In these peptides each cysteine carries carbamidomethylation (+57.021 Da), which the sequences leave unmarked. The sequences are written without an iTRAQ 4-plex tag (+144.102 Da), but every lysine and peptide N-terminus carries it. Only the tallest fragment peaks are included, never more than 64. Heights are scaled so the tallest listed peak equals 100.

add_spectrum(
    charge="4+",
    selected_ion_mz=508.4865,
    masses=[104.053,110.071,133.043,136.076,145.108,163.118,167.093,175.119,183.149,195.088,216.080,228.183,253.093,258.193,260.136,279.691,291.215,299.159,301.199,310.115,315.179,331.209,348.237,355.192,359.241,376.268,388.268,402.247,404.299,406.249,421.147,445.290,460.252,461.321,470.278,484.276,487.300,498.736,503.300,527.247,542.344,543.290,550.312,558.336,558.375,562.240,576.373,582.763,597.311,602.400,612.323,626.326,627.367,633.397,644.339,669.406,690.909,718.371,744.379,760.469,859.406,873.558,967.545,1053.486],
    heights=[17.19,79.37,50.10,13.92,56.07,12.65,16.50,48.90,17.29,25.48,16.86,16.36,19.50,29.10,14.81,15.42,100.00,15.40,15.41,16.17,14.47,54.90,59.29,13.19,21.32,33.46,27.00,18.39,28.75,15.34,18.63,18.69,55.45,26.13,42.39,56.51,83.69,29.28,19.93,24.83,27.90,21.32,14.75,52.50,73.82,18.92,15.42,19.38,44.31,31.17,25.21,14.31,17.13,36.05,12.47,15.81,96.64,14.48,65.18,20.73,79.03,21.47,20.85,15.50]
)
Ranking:
- ITQACMEGHDFHEGVR | 0.99
Molecular formula: C82[13C]3H131N26[15N]O27S2; Matched intensity: 45%; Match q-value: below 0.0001; Protein match: 3-hydroxyisobutyryl-CoA hydrolase, mitochondrial (Hibch, Q8QZS1); Protein positions: 331-346; Neutral mass: 2029.917 Da; Residues whose order the peaks leave open: M6-E7, G14-V15
What each peak is: 487.30: b3 | 110.07: Imm-H | 859.41: y7 | 744.38: y6 | 145.11: intact tag | 460.25: y4 | 331.21: y3 | 558.34: b4 | 133.04: Imm-C(cam) | 175.12: y1 | 597.31: y5 | 470.28: b3-17 | 498.74: y8^2 | 258.19: b1 | 527.25: y9^2 | 359.24: b2 | 582.76: y10-18^2 | 104.05: Imm-M | 310.12: int. GHD | 1053.49: y9 | 299.16: y5^2 | 718.37: b5

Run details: Species sampled: Mus musculus. Cmtm4 knockout mice made by CRISPR-Cas9 show male infertility. Sperm proteins from pooled knockout and wild-type mice were compared by iTRAQ-labelled quantitative proteomics. Sample conditions: material: sperm; itraq mix: Cmtm4 knockout and wild type. The proteins underwent trypsin digestion. Data acquired on Q Exactive.